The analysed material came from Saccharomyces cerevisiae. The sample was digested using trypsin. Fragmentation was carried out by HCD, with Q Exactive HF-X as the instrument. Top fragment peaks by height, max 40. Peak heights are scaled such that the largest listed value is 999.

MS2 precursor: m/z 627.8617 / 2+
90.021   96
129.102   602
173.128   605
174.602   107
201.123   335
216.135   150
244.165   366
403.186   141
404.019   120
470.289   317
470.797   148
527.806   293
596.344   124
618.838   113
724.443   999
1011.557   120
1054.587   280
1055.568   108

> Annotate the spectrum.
{"244.165": "y2", "724.443": "y6", "470.289": "y8²⁺", "1054.587": "y9", "527.806": "y9²⁺", "201.123": "b2", "403.186": "b4", "1011.557": "b9", "129.102": "y1-H2O", "173.128": "a2", "216.135": "internal-SK"}

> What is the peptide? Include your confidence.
{"TVDSKPNRLPK": "99%"}

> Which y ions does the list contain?
y2, y6, y8 and y9.

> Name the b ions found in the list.
b2, b4 and b9.

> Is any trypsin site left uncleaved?
Yes; the enzyme missed 1, after R8.

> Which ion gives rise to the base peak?
That peak, m/z 724.443, is y6: the last 6 residues (PNRLPK), charge 1+.